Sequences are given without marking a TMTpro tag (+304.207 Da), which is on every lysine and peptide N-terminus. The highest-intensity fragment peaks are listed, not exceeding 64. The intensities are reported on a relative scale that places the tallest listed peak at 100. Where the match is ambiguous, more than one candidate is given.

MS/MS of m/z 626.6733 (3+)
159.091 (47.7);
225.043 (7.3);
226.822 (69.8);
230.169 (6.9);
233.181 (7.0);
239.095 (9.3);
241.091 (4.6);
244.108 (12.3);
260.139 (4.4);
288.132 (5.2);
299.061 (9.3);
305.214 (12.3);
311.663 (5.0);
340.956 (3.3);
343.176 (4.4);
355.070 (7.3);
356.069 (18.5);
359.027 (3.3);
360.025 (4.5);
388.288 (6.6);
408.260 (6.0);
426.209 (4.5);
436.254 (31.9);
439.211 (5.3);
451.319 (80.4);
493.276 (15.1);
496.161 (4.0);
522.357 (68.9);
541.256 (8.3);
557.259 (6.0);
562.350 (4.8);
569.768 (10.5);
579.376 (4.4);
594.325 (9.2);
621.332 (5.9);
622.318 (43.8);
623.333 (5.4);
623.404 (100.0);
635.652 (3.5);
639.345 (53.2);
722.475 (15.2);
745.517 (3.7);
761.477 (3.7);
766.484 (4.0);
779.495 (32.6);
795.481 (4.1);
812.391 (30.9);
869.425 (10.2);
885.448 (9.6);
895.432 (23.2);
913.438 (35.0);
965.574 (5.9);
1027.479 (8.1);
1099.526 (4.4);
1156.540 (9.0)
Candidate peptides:
* MGEW[Trp->Kynurenin]TWGVTAK (90%)
Modifications: oxidation to kynurenine on W4
Elemental formula: C73[13C]14H134N16[15N]4O23S
Calculated monoisotopic mass: 1877.0003 Da
Precursor error: -1.2 ppm
Bond coverage: 10 of 10
From protein: Major outer membrane protein (Bd0427, Q6MQN4)
Order not shown by the fragments: none
Peak labels: 159.091 Imm-W, 244.108 WG internal, 260.139 TW-CO internal, 288.132 TW internal, 305.214 tag ion, 343.176 WGV internal, 408.260 a1, 436.254 b1, 451.319 y1, 493.276 b2, 522.357 y2, 594.325 a3, 622.318 b3, 623.404 y3, 722.475 y4, 761.477 y5-H2O, 779.495 y5, 812.391 b4, 885.448 a5, 895.432 b5-H2O, 913.438 b5, 965.574 y6, 1099.526 b6, 1156.540 b7

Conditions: Proteins were subjected to digestion with trypsin. Instrument | Orbitrap Fusion Lumos.